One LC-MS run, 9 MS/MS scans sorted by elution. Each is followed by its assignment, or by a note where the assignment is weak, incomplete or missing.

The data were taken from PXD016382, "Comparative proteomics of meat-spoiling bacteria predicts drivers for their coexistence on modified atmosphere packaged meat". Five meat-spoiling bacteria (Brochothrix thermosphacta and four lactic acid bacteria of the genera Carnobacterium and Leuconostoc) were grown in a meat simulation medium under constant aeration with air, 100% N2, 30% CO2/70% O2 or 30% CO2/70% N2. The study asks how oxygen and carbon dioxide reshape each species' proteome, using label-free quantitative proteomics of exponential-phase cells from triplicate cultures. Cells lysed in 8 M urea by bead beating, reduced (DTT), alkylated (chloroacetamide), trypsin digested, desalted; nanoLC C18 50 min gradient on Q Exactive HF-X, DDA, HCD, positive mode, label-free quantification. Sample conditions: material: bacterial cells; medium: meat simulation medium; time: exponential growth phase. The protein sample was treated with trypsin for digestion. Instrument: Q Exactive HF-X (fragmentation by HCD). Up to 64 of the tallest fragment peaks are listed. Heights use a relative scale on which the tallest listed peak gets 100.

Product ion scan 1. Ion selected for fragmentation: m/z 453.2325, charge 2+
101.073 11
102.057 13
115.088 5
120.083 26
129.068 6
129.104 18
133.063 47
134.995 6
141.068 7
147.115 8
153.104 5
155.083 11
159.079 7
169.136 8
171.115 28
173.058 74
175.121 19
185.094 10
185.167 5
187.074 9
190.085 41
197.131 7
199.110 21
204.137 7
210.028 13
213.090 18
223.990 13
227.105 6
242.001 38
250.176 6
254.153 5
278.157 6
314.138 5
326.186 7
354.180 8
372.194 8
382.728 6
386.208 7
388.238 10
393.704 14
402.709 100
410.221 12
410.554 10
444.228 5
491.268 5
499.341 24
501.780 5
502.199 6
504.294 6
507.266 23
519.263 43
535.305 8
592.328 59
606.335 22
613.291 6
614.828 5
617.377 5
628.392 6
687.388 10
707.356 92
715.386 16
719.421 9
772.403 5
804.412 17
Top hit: TPDGFNVR (0.99)
Ions assigned: 120.083 = imm(F), 171.115 = a2, 175.121 = y1, 199.110 = b2, 314.138 = b3, 354.180 = y6(2+), 388.238 = y3, 393.704 = y7-H2O(2+), 402.709 = y7(2+), 444.228 = p-H2O(2+), 535.305 = y4, 592.328 = y5, 707.356 = y6, 804.412 = y7

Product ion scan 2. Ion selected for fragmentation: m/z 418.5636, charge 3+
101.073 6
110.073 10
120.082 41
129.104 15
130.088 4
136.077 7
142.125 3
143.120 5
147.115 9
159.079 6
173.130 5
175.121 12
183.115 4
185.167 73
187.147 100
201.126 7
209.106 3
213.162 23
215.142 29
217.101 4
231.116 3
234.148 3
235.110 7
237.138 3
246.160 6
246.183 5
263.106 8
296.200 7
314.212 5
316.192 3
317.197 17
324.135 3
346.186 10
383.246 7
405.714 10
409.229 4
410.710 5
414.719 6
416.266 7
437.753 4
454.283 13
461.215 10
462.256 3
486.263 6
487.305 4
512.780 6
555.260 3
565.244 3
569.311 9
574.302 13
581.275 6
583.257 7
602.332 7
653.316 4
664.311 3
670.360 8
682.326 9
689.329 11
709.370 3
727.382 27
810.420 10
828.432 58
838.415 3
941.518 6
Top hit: FKQTFDAVAAR (0.90)
Ions assigned: 101.073 = imm(Q), 120.082 = imm(F), 175.121 = y1, 246.160 = y2, 317.197 = y3, 410.710 = b7-H2O(2+), 416.266 = y4, 487.305 = y5, 602.332 = y6, 810.420 = a7, 838.415 = b7
Probable co-eluting peptide: FDIDGNR (2+), giving 263.106 = b2, 346.186 = y3, 461.215 = y4, 574.302 = y5, 689.329 = y6

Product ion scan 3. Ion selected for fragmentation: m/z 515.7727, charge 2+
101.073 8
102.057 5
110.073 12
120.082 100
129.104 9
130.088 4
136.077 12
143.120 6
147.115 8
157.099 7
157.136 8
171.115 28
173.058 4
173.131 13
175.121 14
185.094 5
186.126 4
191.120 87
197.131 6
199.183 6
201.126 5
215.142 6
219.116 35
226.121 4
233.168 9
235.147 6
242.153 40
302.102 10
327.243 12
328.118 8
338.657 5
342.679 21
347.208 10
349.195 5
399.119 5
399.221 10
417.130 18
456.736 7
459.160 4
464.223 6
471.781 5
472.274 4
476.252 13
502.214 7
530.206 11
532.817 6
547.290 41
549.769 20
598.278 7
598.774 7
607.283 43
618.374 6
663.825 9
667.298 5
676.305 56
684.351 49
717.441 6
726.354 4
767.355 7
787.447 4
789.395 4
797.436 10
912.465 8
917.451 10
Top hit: LGAIPDDMAK (0.99)
Ions assigned: 129.104 = y1-H2O, 130.088 = y1-NH3, 143.120 = a2, 147.115 = y1, 171.115 = b2, 201.126 = y2-NH3, 242.153 = b3, 338.657 = y6(2+), 349.195 = y3, 464.223 = y4, 676.305 = y6, 789.395 = y7, 917.451 = y9

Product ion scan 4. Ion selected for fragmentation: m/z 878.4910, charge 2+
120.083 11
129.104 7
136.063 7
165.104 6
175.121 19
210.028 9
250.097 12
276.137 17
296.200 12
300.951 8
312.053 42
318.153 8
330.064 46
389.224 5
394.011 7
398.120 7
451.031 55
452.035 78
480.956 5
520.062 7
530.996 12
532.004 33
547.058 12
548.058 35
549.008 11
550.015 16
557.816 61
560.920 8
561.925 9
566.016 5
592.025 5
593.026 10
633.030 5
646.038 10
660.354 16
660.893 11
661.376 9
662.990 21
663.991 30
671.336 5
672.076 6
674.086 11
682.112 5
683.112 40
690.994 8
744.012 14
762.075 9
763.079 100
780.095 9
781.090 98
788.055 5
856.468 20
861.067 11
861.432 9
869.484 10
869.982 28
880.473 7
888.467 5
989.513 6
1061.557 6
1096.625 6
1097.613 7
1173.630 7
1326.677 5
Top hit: LTVVNDQLGRPTWTR (0.60)
Ions assigned: 175.121 = y1, 296.200 = b3-H2O, 557.816 = y9(2+), 660.354 = y5, 869.484 = p-H2O(2+), 869.982 = p-NH3(2+), 1096.625 = b10, 1326.677 = y11-NH3

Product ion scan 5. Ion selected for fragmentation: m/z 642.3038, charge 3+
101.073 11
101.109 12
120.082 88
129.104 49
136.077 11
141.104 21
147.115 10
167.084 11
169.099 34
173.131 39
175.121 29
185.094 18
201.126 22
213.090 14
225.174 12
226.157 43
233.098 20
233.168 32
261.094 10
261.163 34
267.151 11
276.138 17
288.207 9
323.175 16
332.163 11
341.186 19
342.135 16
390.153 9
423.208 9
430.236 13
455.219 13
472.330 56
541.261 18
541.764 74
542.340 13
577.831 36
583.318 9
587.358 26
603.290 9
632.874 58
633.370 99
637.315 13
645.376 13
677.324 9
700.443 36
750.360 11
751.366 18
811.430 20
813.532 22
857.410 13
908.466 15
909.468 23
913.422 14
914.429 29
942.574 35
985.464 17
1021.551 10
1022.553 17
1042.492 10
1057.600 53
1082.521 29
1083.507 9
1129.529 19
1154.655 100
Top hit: EMFFQISGQTEDDLHK (0.90)
Ions assigned: 101.073 = imm(Q), 101.109 = imm(K), 120.082 = imm(F), 129.104 = y1-H2O, 147.115 = y1, 233.098 = a2, 261.094 = b2, 267.151 = y2-NH3, 390.153 = b3-H2O, 677.324 = y12-NH3(2+), 857.410 = y7, 985.464 = y8, 1042.492 = y9, 1129.529 = y10
Probable co-eluting peptide: KPDELIDLALR (2+), giving 175.121 = y1, 226.157 = b2, 288.207 = y2, 341.186 = b3, 472.330 = y4, 583.318 = b5, 587.358 = y5, 700.443 = y6, 811.430 = b7, 813.532 = y7, 942.574 = y8, 1057.600 = y9, 1154.655 = y10

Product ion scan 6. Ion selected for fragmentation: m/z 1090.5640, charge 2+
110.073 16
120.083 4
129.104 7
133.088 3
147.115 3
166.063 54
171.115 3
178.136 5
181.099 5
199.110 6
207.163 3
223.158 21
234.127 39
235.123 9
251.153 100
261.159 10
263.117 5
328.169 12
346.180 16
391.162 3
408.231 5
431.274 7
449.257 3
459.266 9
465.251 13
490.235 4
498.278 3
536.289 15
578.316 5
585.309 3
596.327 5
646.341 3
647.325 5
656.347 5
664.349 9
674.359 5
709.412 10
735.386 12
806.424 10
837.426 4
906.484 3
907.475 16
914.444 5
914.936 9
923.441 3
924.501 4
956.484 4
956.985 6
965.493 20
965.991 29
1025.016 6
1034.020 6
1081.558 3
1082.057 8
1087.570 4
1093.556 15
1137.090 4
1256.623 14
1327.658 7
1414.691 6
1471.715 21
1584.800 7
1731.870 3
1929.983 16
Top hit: IHPTFLGSAYWTAAQAGFNK (0.99)
Ions assigned: 110.073 = imm(H), 120.083 = imm(F), 129.104 = y1-H2O, 147.115 = y1, 171.115 = internal LG, 181.099 = internal PT-H2O, 199.110 = internal PT, 223.158 = a2, 235.123 = internal HP, 251.153 = b2, 261.159 = y2, 328.169 = internal PTF-H2O, 346.180 = internal PTF, 408.231 = y3, 449.257 = b4, 459.266 = internal PTFL, 465.251 = y4, 536.289 = y5, 578.316 = b5-H2O, 596.327 = b5, 647.325 = y6-NH3, 664.349 = y6, 709.412 = b6, 735.386 = y7, 806.424 = y8, 907.475 = y9, 924.501 = b9, 956.484 = y18-H2O(2+), 956.985 = y18-NH3(2+), 965.493 = y18(2+), 965.991 = y18(2+) iso1, 1025.016 = y19-H2O(2+), 1034.020 = y19(2+), 1081.558 = p-H2O(2+), 1082.057 = p-NH3(2+), 1087.570 = b10, 1093.556 = y10, 1256.623 = y11, 1327.658 = y12, 1414.691 = y13, 1471.715 = y14, 1584.800 = y15, 1731.870 = y16, 1929.983 = y18

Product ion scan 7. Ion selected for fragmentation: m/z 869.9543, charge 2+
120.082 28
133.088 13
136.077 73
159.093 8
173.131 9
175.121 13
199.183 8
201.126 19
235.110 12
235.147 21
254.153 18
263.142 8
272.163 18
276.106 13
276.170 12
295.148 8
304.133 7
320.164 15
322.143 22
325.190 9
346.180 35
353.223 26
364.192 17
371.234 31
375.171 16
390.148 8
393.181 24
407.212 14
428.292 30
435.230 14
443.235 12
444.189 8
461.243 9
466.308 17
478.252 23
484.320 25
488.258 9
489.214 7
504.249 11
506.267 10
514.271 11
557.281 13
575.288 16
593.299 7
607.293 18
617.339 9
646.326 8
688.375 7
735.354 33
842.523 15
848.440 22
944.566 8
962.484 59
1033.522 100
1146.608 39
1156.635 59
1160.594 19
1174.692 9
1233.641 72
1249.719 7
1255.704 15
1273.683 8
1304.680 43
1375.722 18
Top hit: LSYAASLANLQEAMTR (0.99)
Ions assigned: 136.077 = imm(Y), 173.131 = a2, 175.121 = y1, 201.126 = b2, 235.110 = internal YA, 254.153 = internal ASL-H2O, 272.163 = internal ASL, 276.170 = y2, 304.133 = internal SYA-H2O, 322.143 = internal SYA, 346.180 = b3-H2O, 364.192 = b3, 393.181 = internal SYAA, 407.212 = y3, 435.230 = b4, 478.252 = y4, 488.258 = b5-H2O, 506.267 = b5, 575.288 = b6-H2O, 593.299 = b6, 607.293 = y5, 688.375 = b7-H2O, 735.354 = y6, 848.440 = y7, 962.484 = y8, 1033.522 = y9, 1146.608 = y10, 1233.641 = y11, 1304.680 = y12, 1375.722 = y13

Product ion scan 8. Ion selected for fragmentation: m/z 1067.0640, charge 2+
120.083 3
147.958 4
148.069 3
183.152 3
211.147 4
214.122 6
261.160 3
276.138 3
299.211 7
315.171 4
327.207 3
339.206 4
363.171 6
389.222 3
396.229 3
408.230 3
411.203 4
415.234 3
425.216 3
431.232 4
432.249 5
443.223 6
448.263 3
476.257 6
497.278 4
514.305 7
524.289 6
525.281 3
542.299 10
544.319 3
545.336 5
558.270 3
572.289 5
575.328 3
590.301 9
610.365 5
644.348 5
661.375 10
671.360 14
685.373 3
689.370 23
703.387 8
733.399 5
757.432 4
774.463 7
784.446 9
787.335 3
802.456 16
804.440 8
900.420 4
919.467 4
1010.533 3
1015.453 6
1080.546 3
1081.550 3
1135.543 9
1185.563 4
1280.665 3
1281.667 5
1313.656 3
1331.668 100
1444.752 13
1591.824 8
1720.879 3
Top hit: VGGLSGAFIPVSEDAGMIDAVK (0.99)
Ions assigned: 120.083 = imm(F), 214.122 = b3, 276.138 = internal GAF, 299.211 = y3-H2O, 315.171 = internal GGLS, 327.207 = b4, 363.171 = internal SGAF, 389.222 = internal GAFI, 396.229 = b5-H2O, 432.249 = y4, 514.305 = a7, 524.289 = b7-H2O, 542.299 = b7, 545.336 = y5, 661.375 = a8, 671.360 = b8-H2O, 689.370 = b8, 733.399 = y7, 774.463 = a9, 784.446 = b9-H2O, 802.456 = b9, 804.440 = y8, 919.467 = y9, 1135.543 = y11, 1313.656 = y13-H2O, 1331.668 = y13, 1444.752 = y14, 1591.824 = y15
Probable co-eluting peptide: LPLQGETISIIDQTTNFGGK (2+), giving 211.147 = b2, 261.160 = y3, 408.230 = y4, 1080.546 = y10, 1280.665 = y12

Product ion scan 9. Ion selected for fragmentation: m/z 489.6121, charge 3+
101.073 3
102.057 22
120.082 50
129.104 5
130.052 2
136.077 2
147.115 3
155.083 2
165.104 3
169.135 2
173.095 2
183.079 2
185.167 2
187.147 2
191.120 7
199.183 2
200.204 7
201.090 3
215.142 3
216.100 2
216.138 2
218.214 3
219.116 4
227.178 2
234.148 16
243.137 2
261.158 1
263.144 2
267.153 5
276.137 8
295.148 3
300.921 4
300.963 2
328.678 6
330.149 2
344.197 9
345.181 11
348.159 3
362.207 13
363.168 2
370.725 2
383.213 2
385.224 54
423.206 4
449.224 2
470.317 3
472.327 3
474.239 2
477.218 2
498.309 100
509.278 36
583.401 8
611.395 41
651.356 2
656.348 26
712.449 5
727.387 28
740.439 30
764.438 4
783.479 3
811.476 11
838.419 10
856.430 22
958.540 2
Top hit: RLDIIEAFFQSK (0.99)
Ions assigned: 101.073 = imm(Q), 102.057 = imm(E), 120.082 = imm(F), 129.104 = y1-H2O, 147.115 = y1, 173.095 = y3-NH3(2+), 183.079 = internal EA-H2O, 191.120 = internal AF-CO, 199.183 = internal II-CO, 201.090 = internal EA, 215.142 = internal IE-CO, 216.100 = internal QS, 216.138 = y2-H2O, 219.116 = internal AF, 227.178 = internal II, 234.148 = y2, 243.137 = internal IE, 267.153 = internal FF-CO, 276.137 = internal FQ, 295.148 = internal FF, 328.678 = y5(2+), 330.149 = internal EAF-H2O, 344.197 = y3-H2O, 345.181 = y3-NH3, 348.159 = internal EAF, 362.207 = y3, 363.168 = internal FQS, 370.725 = b6(2+), 385.224 = b3, 423.206 = internal FFQ, 470.317 = a4, 498.309 = b4, 509.278 = y4, 583.401 = a5, 611.395 = b5, 656.348 = y5, 712.449 = a6, 727.387 = y6, 740.439 = b6, 783.479 = a7, 811.476 = b7, 838.419 = y7-H2O, 856.430 = y7, 958.540 = b8